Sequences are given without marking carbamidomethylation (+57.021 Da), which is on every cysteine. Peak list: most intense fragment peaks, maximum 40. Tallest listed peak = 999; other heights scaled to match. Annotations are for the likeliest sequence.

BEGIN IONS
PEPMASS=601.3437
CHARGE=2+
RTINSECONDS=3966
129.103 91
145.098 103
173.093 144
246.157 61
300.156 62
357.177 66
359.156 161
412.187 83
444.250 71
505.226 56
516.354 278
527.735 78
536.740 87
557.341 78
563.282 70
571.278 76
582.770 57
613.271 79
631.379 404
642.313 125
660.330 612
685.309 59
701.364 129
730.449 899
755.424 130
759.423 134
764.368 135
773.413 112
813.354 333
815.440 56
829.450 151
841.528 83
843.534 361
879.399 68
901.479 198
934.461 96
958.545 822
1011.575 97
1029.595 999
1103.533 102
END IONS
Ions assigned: 129.103 is y(1)-H2O | 145.098 is a(2) | 173.093 is b(2) | 300.156 is internal ADI | 357.177 is internal N[Deamidated]GAL | 359.156 is b(4) | 516.354 is y(5) | 631.379 is y(6) | 730.449 is y(7) | 843.534 is y(8) | 1011.575 is y(10)-H2O | 1029.595 is y(10)
Match: TAADIVN[Deamidated]GALKK 0.98
PTMs: deamidation on N7
Formula: C52H92N14O18
Precursor neutral mass: 1200.673 Da
Order not fixed by the main ion series: T1-A2, A3-D4, G8-K12

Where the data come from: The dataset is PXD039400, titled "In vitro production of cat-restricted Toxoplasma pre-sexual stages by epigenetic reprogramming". Species in the dataset: Homo sapiens and Toxoplasma gondii RH. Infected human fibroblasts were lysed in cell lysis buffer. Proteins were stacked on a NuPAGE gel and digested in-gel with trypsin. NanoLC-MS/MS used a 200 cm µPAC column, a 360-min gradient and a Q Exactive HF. Cleaved with trypsin. Spectra were acquired on Q Exactive HF.